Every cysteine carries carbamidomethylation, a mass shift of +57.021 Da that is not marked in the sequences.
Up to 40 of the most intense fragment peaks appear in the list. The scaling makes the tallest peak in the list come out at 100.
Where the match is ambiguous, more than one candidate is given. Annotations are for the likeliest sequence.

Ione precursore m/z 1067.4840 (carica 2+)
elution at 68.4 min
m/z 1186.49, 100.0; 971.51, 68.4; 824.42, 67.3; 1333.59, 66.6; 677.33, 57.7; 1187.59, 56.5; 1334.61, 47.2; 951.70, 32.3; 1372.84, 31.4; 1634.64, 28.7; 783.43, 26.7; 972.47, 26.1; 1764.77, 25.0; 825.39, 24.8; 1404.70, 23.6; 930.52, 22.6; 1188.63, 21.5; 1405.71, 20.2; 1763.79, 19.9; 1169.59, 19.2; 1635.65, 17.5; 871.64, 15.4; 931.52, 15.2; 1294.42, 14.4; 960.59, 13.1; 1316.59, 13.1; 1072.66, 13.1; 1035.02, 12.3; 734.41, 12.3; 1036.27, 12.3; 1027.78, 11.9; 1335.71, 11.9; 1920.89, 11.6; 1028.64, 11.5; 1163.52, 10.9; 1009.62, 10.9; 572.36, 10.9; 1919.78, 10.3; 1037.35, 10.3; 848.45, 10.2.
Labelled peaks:
y7	677.33
y8	824.42
y9	971.51
y10	1072.66
y11	1186.49
y12	1333.59
y13	1404.70
y15	1634.64
y16	1763.79
y18	1919.78
y18 2+	960.59
b11	1163.52
y6-H2O	572.36
y11-NH3	1169.59
y12-NH3	1316.59
y18-H2O 2+	951.70
b8-H2O	783.43
b9-H2O	930.52
y8 isotope	825.39
b9-H2O isotope	931.52
y9 isotope	972.47
y11 isotope	1187.59
y12 isotope	1334.61
y13 isotope	1405.71
y15 isotope	1635.65
y16 isotope	1764.77
y18 isotope	1920.89
Best candidate: TIGVEDDAFNTFFSET(+27.99)GAGK, probability 45%; or TIGVEDDAFNTFFS(+27.99)ETGAGK, probability 35%

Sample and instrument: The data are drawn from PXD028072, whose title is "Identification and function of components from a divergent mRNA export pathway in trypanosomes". Organism(s): Trypanosoma cruzi Dm28c. Conditions of this sample: strain: Dm28c; genotype: wild type. Enzymatic digestion was performed using trypsin. MS/MS acquired on LTQ Orbitrap XL ETD. Fragments were measured at unit resolution, so match them within 0.5 m/z.